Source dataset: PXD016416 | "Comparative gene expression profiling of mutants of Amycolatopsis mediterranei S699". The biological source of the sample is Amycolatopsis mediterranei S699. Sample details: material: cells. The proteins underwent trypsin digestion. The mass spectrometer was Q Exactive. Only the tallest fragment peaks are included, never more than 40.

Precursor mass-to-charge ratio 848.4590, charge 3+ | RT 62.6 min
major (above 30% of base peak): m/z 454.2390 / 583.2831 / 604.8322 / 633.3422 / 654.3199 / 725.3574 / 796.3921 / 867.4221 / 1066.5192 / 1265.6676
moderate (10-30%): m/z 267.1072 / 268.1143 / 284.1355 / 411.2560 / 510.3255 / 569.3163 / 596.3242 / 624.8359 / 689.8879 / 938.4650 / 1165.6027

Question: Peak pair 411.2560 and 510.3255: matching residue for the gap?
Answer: The step is 99.0695; valine (V) has residue mass 99.0684 and matches it.

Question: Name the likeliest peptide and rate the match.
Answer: TPVLVASLQNNAGIVGAAAAAAEGIQH [99%]

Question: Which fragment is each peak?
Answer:
y12 1066.52
y7 725.36
y8 796.39
y4 454.24
b13 1265.67
y6 654.32
y9 867.42
y5 583.28
b5 510.33
y10 938.47
y13 1165.60
y2 284.14
b4 411.26
y2-17 267.11

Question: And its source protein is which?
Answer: Polyphosphate glucokinase (RAM_13220, A0A9R0NUY5), residues 229 to 255.

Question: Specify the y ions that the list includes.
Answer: y2, y4, y5, y6, y7, y8, y9, y10, y12 and y13.